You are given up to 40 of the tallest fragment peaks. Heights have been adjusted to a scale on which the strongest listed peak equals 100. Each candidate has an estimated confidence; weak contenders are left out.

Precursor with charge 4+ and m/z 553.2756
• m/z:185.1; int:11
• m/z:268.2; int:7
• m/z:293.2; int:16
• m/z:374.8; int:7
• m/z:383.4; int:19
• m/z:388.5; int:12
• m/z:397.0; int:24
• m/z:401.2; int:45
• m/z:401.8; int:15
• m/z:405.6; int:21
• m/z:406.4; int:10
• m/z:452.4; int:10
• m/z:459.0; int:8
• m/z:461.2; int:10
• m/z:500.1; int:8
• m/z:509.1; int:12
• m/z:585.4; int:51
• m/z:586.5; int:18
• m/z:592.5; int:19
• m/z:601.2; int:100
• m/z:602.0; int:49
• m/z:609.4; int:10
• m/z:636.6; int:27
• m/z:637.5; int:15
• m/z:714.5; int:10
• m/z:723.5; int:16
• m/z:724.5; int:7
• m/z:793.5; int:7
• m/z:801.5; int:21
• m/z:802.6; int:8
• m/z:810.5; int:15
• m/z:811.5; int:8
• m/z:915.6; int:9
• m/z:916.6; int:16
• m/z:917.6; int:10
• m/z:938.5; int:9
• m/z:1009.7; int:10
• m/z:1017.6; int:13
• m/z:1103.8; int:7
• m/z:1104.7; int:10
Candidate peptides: {"KPPTANNSQAPSTNSEPK(+58.01)QR": "leaning"}
Peak assignments: y6++ (401.8) | y7++ (459.0) | y4 (586.5) | y10-H2O++ or b6-NH3 (592.5) | y10++ (601.2) | b6 (609.4) | b7 (723.5) | b7 iso1 (724.5) | b8-NH3 (793.5) | y14++ (801.5) | y6 (802.6) | b8 (810.5) | b8 iso1 (811.5) | y7 (916.6) | y7 iso1 (917.6) | b9 (938.5) | b10 or b19-H2O++ (1009.7) | y8 (1017.6) | y9 (1104.7)

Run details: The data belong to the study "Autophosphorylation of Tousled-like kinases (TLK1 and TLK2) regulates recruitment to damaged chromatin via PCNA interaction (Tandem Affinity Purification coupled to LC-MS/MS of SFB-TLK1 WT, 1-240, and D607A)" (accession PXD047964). The sample derives from Homo sapiens. Sample conditions: strain: HEK293T; material: cells; treatment: tandem affinity purification with SFB-TLK1 bait; extract: streptavidin and S-protein affinity purified complexes. Enzyme: trypsin. Mass spectrometer: Orbitrap Fusion Lumos. Low-resolution MS/MS; allow 0.5 m/z on fragment masses.